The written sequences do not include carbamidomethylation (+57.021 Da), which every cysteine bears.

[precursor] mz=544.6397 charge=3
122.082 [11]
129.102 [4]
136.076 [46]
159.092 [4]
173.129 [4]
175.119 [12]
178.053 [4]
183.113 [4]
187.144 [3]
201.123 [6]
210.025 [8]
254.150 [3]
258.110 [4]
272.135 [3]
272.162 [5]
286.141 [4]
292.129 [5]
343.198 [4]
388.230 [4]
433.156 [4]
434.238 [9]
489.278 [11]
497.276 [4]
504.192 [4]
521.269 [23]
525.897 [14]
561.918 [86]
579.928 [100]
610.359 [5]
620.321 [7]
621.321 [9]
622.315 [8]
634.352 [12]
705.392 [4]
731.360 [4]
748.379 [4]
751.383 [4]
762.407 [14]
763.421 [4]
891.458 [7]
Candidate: ISALAATLEGALSSTAR (very high, 99%)
Modifications: none
Theoretical neutral mass: 1630.8890 Da
Mass error: +5.1 ppm
Share of listed intensity explained: 24%
Order not fixed by the main ion series: I1-S2, L4-L8, S14-A16
Peak annotations: 173.129 [a2]; 175.119 [y1]; 183.113 [b2-H2O]; 201.123 [b2]; 254.150 [b3-H2O]; 258.110 [int. EGA]; 272.162 [b3]; 343.198 [int. SALA]; 434.238 [y4]; 521.269 [y5]; 610.359 [b7-H2O]; 634.352 [y6]; 705.392 [y7]; 762.407 [y8]; 891.458 [y9]

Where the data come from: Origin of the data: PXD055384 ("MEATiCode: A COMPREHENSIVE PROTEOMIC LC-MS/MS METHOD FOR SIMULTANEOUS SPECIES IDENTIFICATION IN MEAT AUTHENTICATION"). The study develops a proteomic LC-MS/MS workflow and a database of species-specific peptides to identify beef, pork, chicken, lamb and other species in raw, processed and cooked meat products for fraud detection. Only one run, a meat mixture, is in this dataset. Experimental condition: extract: ammonium bicarbonate protein extract, tryptic digest. The peptides come from proteins digested with trypsin. Instrument used: Q Exactive. Fragmentation used: HCD.